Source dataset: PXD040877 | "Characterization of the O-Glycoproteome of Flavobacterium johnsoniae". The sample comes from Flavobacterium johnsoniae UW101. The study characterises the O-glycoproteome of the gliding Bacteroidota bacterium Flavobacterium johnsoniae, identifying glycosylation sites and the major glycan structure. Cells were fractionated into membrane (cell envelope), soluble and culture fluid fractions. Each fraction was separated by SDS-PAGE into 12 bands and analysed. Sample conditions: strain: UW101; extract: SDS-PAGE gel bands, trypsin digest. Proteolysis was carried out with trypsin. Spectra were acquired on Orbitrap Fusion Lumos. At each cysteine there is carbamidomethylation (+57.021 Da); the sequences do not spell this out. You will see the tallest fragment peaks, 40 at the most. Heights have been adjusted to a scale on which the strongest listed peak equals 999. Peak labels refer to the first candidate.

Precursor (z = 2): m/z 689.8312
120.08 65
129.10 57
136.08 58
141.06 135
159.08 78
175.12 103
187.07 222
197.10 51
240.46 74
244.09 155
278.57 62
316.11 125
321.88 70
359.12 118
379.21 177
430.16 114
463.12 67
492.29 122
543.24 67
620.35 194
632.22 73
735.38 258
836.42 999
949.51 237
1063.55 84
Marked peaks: 175.12 y1 +R, 379.21 y3 +GF, 492.29 y4 +I, 620.35 y5 +Q, 735.38 y6 +D, 836.42 y7 +T, 949.51 y8 +I, 1063.55 y9 +N, 187.07 b2 +AD, 316.11 b3 +E, 430.16 b4 +N, 543.24 b5 +I, 159.08 a2, 244.09 internal EN, 359.12 internal DEN, 120.08 immonium F
Call: ADENITDQIGFR
P(correct): 0.99
Elemental formula: C58H91N17O22 | Precursor mass error: -3.3 ppm | Matched intensity: 83% | Cleavages seen: 9 of 11 | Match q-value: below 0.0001 | Protein's organism: Flavobacterium johnsoniae | Measured neutral mass: 1377.648 Da | Residues whose order the peaks leave open: A1-D2, G10-F11